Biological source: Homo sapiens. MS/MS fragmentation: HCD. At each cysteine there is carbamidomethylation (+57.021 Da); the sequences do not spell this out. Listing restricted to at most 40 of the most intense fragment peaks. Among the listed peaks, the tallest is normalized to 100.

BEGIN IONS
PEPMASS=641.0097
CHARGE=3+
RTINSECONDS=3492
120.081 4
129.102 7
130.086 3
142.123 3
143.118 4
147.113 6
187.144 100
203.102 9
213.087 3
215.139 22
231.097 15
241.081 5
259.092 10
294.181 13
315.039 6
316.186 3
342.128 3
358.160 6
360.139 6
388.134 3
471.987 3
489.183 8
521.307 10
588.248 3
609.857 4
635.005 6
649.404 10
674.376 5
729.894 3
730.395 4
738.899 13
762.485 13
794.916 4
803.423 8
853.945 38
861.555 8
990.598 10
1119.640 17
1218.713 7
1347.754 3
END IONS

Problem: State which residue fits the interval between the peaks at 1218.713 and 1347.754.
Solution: The interval measures 129.041 and matches glutamate (E), residue mass 129.043.

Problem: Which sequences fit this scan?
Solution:
1. TLTEEEVEEVLKNIFK (0.99)

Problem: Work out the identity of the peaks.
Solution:
* 120.081 = immonium F
* 129.102 = y1-H2O
* 130.086 = y1-NH3
* 147.113 = y1
* 187.144 = a2
* 203.102 = internal-TE-CO
* 213.087 = internal-TE-H2O
* 215.139 = b2
* 231.097 = internal-TE
* 241.081 = internal-EE-H2O
* 259.092 = internal-EE
* 294.181 = y2
* 316.186 = b3
* 342.128 = internal-TEE-H2O
* 358.160 = internal-EEV
* 360.139 = internal-TEE
* 388.134 = internal-EEE
* 489.183 = internal-TEEE
* 521.307 = y4
* 609.857 = y10^2+
* 635.005 = p-H2O^3+
* 649.404 = y5
* 674.376 = y11^2+
* 729.894 = y12-H2O^2+
* 730.395 = y12-H2O^2+ iso1
* 738.899 = y12^2+
* 762.485 = y6
* 794.916 = y13-NH3^2+
* 803.423 = y13^2+
* 853.945 = y14^2+
* 861.555 = y7
* 990.598 = y8
* 1119.640 = y9
* 1218.713 = y10
* 1347.754 = y11